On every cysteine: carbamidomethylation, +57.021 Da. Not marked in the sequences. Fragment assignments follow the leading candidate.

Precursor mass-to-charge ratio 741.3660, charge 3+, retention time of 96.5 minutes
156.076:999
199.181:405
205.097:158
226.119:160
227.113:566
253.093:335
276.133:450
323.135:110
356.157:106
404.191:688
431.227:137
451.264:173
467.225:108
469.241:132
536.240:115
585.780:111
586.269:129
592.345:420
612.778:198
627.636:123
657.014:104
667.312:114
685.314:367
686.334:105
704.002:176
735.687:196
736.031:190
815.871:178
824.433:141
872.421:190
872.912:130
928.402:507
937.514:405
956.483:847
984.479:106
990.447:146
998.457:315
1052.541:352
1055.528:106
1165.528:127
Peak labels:
156.076: y1
227.113: y2
356.157: y3
469.241: y4
685.314: y6
928.402: y8
815.871: y14(2+)
872.421: y15(2+)
627.636: y16(3+)
998.457: y17(2+)
592.345: b5
824.433: b7
937.514: b8
1052.541: b9
226.119: y4-H2O(2+)
667.312: y6-H2O
199.181: a2
735.687: prec-NH3(3+)
253.093: internal DH
467.225: internal DHLT
Likeliest peptide: ILDHLTMIDNKNESELEAH
Est. probability: 99%
Alternatives: nothing close
PTMs: none
Elemental formula: C94H152N26O34S
Precursor mass error: +3.5 ppm
Matched intensity: 59%
Bond coverage: 13 of 18

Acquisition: The sample was prepared from Homo sapiens. Experimental condition: material: peripheral blood mononuclear cell nuclear extract; treatment: none (nuclear proteome); extract: nuclear extract, FASP digest; method: label-free, SAX fractionation; fraction: SAX pH 4. Dissociation method: HCD.